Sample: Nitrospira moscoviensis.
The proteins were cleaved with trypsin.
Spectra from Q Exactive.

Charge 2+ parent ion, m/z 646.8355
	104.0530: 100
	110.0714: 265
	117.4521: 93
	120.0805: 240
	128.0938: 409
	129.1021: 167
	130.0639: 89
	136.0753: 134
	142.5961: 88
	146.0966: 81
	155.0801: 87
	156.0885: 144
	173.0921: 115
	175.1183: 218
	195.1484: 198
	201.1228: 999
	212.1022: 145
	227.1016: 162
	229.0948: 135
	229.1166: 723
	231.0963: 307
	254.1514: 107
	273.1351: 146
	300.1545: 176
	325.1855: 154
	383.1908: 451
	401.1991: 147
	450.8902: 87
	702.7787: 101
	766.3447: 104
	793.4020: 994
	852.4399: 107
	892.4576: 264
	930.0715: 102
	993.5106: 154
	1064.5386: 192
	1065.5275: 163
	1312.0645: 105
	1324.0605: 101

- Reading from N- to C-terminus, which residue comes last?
  Arginine, R.

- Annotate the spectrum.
  175.1183 y1, 793.4020 y6, 892.4576 y7, 993.5106 y8, 1064.5386 y9, 229.1166 b2, 300.1545 b3, 401.1991 b4, 383.1908 b4-H2O, 201.1228 a2, 155.0801 int(AT-H2O), 173.0921 int(AT), 212.1022 int(PN), 325.1855 int(PNL), 104.0530 immonium M, 136.0753 immonium Y

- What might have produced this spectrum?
  DIATVPNLMYR
Reliability: 99%